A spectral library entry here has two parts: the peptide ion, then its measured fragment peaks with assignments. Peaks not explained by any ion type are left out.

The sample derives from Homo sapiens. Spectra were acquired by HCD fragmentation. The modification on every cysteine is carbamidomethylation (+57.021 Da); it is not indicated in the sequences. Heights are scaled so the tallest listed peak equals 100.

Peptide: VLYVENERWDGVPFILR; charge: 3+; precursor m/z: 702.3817
120.081 5 imm. F
136.076 23 imm. Y
175.119 11 y1+
185.165 43 a2+
199.181 2 internal IL-CO
213.160 21 b2+
217.135 3 internal PF-CO
227.175 2 internal IL
229.119 2 internal VE
235.145 8 internal YV-CO
245.129 3 internal PF
249.160 3 internal LY-CO
263.140 3 internal YV
271.177 1 y2-NH3+
277.155 3 internal LY
288.204 1 y2+
323.208 6 y5++
358.213 2 b3-H2O+
376.224 6 b3+
401.288 2 y3+
548.358 3 y4+
628.384 3 y5-NH3+
629.858 5 y10++
645.409 22 y5+
694.378 2 y11++
751.400 11 y12++
801.500 18 y7+
806.915 5 y13-H2O++
815.921 26 y13++
865.456 39 y14++
916.523 3 y8+
937.982 2 y15-H2O++
938.480 4 y15-NH3++
946.988 100 y15++
1003.530 15 b8+
1102.608 5 y9+
1361.657 3 b11+
Certainty: almost certain